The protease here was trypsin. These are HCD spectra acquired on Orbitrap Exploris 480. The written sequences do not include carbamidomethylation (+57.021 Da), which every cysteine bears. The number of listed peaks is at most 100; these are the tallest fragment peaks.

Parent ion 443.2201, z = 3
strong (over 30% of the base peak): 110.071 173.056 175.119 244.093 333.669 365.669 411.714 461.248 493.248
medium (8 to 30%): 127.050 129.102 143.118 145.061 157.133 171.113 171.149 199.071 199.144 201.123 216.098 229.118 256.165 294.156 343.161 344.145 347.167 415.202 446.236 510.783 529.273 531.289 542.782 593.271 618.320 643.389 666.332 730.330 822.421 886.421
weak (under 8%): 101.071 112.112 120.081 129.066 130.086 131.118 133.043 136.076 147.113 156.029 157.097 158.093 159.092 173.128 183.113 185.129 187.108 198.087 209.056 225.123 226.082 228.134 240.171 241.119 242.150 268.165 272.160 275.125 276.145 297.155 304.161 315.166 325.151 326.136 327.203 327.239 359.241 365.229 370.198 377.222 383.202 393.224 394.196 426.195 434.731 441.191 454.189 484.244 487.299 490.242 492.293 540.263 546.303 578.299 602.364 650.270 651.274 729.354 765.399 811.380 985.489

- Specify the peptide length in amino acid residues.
  It contains 13 residues.

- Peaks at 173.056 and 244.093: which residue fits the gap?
  gap=71.037; residue=alanine (A); residue mass=71.037

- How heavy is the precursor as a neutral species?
  Computed: 1326.638 Da. Method: (m/z − 1.00728) × 3.

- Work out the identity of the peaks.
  [(101.071, "internal GA-CO"), (110.071, "immonium H"), (129.066, "internal GA"), (129.102, "internal VG-CO"), (143.118, "internal AV-CO"), (145.061, "a2"), (157.097, "internal VG"), (158.093, "y1-NH3"), (171.113, "internal AV"), (171.149, "internal VV-CO"), (173.056, "b2"), (175.119, "y1"), (199.144, "internal VV"), (216.098, "a3"), (226.082, "b3-H2O"), (228.134, "internal GAV"), (244.093, "b3"), (256.165, "internal VVG"), (294.156, "internal GVH"), (315.166, "a4"), (325.151, "b4-H2O"), (327.203, "internal GAVV"), (333.669, "y6-CH4SO 2+"), (343.161, "b4"), (347.167, "y3"), (365.669, "y6 2+"), (383.202, "y7-CH4SO 2+"), (393.224, "internal VGVH"), (415.202, "y7 2+"), (441.191, "internal GVHM(+15.99)"), (446.236, "y4"), (461.248, "y9-CH4SO 2+"), (484.244, "y9-H2O 2+"), (493.248, "y9 2+"), (510.783, "y10-CH4SO 2+"), (529.273, "y5-CH4SO"), (542.782, "y10 2+"), (546.303, "y11-CH4SO 2+"), (578.299, "y11 2+"), (593.271, "y5"), (666.332, "y6-CH4SO"), (730.330, "y6"), (765.399, "y7-CH4SO"), (811.380, "y7-H2O"), (822.421, "y8-CH4SO"), (886.421, "y8"), (985.489, "y9")]

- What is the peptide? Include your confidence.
  DGAVVGVHM(+15.99)VGDR
Conf.: firm

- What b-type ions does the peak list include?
  b2, b3 and b4.